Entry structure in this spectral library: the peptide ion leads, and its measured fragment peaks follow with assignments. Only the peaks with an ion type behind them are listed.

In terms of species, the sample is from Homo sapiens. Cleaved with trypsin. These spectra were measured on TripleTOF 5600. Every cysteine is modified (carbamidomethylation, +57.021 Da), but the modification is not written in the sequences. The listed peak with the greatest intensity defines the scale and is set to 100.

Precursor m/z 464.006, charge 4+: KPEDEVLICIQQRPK
BEGIN PEAKS
{84.0825, 17} = Imm-K-NH3
{86.0980, 86} = Imm-L/I
{226.1579, 12} = b2
{246.1290, 44} = int. IC-CO
{274.1236, 34} = int. IC
{337.1918, 13} = b3-H2O
{342.1297, 11} = int. PED
{400.2710, 16} = y3
{470.2356, 15} = b4
{471.1796, 22} = int. PEDE
{521.7939, 34} = y8(2+)
{528.3354, 15} = y4
{578.3294, 44} = y9(2+)
{581.2614, 13} = b5-H2O
{582.2509, 18} = b5-NH3
{599.2761, 82} = b5
{639.3635, 32} = y5-NH3
{656.3740, 61} = y5
{680.3319, 18} = b6-H2O
{698.3393, 100} = b6
{752.4467, 11} = y6-NH3
{769.4792, 50} = y6
{811.4266, 12} = b7
{912.4679, 18} = y7-NH3
{929.4960, 37} = y7
END PEAKS
Confidence: high, 99%